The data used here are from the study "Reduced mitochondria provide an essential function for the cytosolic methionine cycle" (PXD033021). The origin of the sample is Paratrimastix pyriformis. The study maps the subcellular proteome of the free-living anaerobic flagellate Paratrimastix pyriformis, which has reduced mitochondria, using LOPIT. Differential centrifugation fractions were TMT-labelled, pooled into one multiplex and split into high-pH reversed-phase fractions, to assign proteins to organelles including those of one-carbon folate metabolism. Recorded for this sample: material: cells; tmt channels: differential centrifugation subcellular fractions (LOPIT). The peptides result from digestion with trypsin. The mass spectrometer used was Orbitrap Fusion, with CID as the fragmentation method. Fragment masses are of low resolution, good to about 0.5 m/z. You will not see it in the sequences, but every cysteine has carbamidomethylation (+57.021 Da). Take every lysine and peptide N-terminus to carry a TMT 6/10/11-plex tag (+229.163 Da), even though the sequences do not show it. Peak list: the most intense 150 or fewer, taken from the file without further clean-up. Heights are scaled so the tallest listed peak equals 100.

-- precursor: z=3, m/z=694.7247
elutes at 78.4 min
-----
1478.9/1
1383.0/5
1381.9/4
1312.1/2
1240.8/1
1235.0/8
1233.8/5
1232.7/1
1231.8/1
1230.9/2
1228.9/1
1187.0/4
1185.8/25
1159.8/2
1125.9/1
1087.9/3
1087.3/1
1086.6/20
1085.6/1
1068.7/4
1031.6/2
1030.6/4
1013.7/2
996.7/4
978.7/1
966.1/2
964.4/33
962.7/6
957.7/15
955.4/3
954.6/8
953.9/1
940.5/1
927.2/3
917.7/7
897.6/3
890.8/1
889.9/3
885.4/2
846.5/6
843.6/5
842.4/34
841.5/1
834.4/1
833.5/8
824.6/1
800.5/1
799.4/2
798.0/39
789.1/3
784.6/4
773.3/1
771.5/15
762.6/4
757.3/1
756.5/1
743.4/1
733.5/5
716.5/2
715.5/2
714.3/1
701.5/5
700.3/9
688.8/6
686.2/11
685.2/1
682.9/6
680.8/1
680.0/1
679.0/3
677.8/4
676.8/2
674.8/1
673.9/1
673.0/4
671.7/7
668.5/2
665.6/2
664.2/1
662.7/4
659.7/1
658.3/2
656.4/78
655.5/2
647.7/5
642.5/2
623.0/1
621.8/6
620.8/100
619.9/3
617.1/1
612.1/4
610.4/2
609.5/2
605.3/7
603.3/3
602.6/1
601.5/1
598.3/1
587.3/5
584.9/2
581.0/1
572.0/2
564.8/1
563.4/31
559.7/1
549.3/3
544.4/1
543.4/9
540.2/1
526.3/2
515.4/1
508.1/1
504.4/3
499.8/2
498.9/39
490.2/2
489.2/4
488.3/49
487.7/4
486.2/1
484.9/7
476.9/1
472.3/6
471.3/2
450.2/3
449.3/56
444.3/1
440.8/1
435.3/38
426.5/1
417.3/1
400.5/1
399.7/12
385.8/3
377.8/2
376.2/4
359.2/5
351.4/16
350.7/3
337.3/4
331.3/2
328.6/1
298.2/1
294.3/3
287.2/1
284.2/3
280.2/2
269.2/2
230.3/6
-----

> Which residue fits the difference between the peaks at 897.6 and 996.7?
The residue matching the gap of 99.1 is valine (V), residue mass 99.1.

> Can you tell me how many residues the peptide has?
A total of 15 residues.

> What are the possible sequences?
KNPVVEDAAPDALER (99%)

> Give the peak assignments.
620.8 b7++, 656.4 b8++, 449.3 b4++, 488.3 y4, 498.9 b5++, 798.0 b11++, 842.4 y8, 563.4 b6++, 1185.8 y11, 1086.6 y10, 351.4 b2++, 771.5 y7, 957.7 y9, 399.7 b3++, 700.3 y6, 954.6 b14++, 833.5 b12++, 1383.0 b9, 843.6 y8 isotope, 996.7 b5, 489.2 y4 isotope, 1381.9 y13, 603.3 y5, 897.6 b4

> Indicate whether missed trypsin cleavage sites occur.
Yes; the enzyme missed 1, after K1.